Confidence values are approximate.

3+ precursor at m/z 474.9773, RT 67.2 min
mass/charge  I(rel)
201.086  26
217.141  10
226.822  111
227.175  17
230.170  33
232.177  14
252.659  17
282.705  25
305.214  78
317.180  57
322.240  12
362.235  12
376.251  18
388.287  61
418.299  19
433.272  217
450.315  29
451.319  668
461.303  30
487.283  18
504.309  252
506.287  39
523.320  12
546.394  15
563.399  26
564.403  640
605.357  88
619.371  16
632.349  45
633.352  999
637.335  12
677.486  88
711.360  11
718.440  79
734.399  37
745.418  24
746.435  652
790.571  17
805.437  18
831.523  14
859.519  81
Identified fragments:
| m/z | ion |
|---|---|
| 201.086 | int(AE) |
| 227.175 | int(LI) |
| 282.705 | y2^2 |
| 305.214 | whole tag |
| 433.272 | b1 |
| 451.319 | y1 |
| 487.283 | b2-NH3 |
| 504.309 | b2 |
| 546.394 | y2-H2O |
| 564.403 | y2 |
| 605.357 | a3 |
| 633.352 | b3 |
| 677.486 | y3 |
| 718.440 | a4 |
| 746.435 | b4 |
| 790.571 | y4 |
| 831.523 | a5 |
| 859.519 | b5 |
Putative IDs: {"(tmtpro)-QAELILK(tmtpro)": "99%"}
Modified residues: a TMTpro tag on the N-terminus and a TMTpro tag on K7; Formula: C53[13C]14H117N11[15N]4O17; Theoretical neutral mass: 1421.9103 Da; Error: -0.2 ppm; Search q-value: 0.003; Protein: Putative hydrolase (Bd0407, Q6MQQ3); Taxon: Bdellovibrio bacteriovorus

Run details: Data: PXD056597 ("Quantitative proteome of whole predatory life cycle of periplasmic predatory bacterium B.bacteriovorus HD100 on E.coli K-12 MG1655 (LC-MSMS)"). The sample was prepared from Bdellovibrio bacteriovorus HD100. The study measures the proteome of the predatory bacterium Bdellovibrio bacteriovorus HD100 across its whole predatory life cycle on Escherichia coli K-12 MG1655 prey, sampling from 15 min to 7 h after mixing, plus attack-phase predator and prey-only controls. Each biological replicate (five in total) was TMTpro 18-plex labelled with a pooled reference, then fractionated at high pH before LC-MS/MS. Sample conditions: strain: HD100 and K-12 MG1655; material: cell pellet; genotype: wild type; medium: Ca/HEPES buffer. The digesting enzyme was trypsin. MS instrument: Orbitrap Fusion Lumos.